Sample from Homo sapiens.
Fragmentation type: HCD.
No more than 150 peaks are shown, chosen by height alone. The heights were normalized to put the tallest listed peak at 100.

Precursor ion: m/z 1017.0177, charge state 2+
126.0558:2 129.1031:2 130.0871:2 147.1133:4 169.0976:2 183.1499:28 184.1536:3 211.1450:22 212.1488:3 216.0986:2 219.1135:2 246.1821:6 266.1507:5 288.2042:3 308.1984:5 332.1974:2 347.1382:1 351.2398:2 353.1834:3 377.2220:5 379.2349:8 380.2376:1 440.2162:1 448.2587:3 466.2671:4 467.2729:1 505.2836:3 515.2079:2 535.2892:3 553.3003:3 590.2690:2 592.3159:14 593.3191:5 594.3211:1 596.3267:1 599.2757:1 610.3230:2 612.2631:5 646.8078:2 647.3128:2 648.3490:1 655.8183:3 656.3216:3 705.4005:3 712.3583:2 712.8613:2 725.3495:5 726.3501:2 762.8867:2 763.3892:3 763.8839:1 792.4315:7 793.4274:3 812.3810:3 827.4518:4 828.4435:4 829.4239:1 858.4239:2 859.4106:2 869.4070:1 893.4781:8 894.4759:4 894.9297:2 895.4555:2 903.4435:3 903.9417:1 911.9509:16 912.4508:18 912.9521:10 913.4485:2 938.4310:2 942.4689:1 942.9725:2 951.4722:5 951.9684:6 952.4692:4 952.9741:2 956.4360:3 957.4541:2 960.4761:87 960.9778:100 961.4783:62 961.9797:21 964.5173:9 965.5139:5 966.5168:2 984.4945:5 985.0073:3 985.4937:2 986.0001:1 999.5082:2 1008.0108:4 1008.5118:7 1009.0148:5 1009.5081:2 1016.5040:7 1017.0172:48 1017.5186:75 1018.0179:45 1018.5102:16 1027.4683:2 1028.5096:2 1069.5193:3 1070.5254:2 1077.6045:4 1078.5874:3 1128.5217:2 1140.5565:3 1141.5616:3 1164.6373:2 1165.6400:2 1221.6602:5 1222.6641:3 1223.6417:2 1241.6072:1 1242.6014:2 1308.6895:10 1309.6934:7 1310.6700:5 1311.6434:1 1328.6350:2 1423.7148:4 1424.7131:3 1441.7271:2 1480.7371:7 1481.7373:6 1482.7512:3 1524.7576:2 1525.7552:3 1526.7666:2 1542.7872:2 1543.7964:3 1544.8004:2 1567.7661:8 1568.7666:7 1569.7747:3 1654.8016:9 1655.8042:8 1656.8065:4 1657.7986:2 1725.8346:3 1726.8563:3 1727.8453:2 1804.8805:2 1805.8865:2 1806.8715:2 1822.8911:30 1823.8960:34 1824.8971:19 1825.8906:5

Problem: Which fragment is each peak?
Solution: 147.1133: y(1) +K, 246.1821: y(2) +V, 377.2220: y(3) +M, 505.2836: y(4) +Q, 592.3159: y(5) +S, 705.4005: y(6) +I, 792.4315: y(7) +S, 893.4781: y(8) +T, 964.5173: y(9) +A, 1077.6045: y(10) +L, 1164.6373: y(11) +S, 1221.6602: y(12) +G, 1308.6895: y(13) +S, 1423.7148: y(14) +D, 712.3583: y(14)++, 1480.7371: y(15) +G, 1567.7661: y(16) +S, 1654.8016: y(17) +S, 1725.8346: y(18) +A, 1822.8911: y(19) +P, 911.9509: y(19)++, 960.4761: y(20)++ +P, 211.1450: b(2) +LP, 308.1984: b(3) +P, 379.2349: b(4) +A, 466.2671: b(5) +S, 553.3003: b(6) +S, 610.3230: b(7) +G, 725.3495: b(8) +D, 812.3810: b(9) +S, 869.4070: b(10) +G, 956.4360: b(11) +S, 1069.5193: b(12) +L, 1140.5565: b(13) +A, 1241.6072: b(14) +T, 1328.6350: b(15) +S, 1441.7271: b(16) +I, 129.1031: y(1)-H2O, 130.0871: y(1)-NH3, 1804.8805: y(19)-H2O, 903.4435: y(19)-NH3++, 951.4722: y(20)-H2O++, 951.9684: y(20)-NH3++, 448.2587: b(5)-H2O, 535.2892: b(6)-H2O, 938.4310: b(11)-H2O, 183.1499: a(2), 351.2398: a(4), 1008.0108: precursor-H2O++, 1008.5118: precursor-NH3++, 1017.0172: precursor++, 169.0976: internal-PA, 216.0986: internal-SQ, 266.1507: internal-PPA, 347.1382: internal-SQM, 353.1834: internal-PPAS, 440.2162: internal-PPASS, 515.2079: internal-PASSGD, 184.1536: a(2) isotope, 212.1488: b(2) isotope, 380.2376: b(4) isotope, 467.2729: b(5) isotope, 593.3191: y(5) isotope, 594.3211: y(5) 2nd isotope, 712.8613: y(14)++ isotope, 726.3501: b(8) isotope, 894.4759: y(8) isotope, 903.9417: y(19)-NH3++ isotope, 912.4508: y(19)++ isotope, 912.9521: y(19)++ 2nd isotope, 913.4485: y(19)++ 3rd isotope, 952.4692: y(20)-NH3++ isotope, 952.9741: y(20)-NH3++ 2nd isotope, 960.9778: y(20)++ isotope, 961.4783: y(20)++ 2nd isotope, 961.9797: y(20)++ 3rd isotope, 965.5139: y(9) isotope, 966.5168: y(9) 2nd isotope, 1009.0148: precursor-NH3++ isotope, 1009.5081: precursor-NH3++ 2nd isotope, 1017.5186: precursor++ isotope, 1018.0179: precursor++ 2nd isotope, 1070.5254: b(12) isotope, 1141.5616: b(13) isotope, 1165.6400: y(11) isotope, 1222.6641: y(12) isotope, 1242.6014: b(14) isotope, 1309.6934: y(13) isotope, 1424.7131: y(14) isotope, 1481.7373: y(15) isotope, 1482.7512: y(15) 2nd isotope, 1568.7666: y(16) isotope, 1569.7747: y(16) 2nd isotope, 1655.8042: y(17) isotope, 1656.8065: y(17) 2nd isotope, 1657.7986: y(17) 3rd isotope, 1805.8865: y(19)-H2O isotope, 1823.8960: y(19) isotope, 1824.8971: y(19) 2nd isotope, 1825.8906: y(19) 3rd isotope

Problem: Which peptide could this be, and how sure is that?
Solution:
1. LPPASSGDSGSLATSISQMVK (confidence 99%)

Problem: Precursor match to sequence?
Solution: m/z (calc) = 1017.0146; error = +3.0 ppm.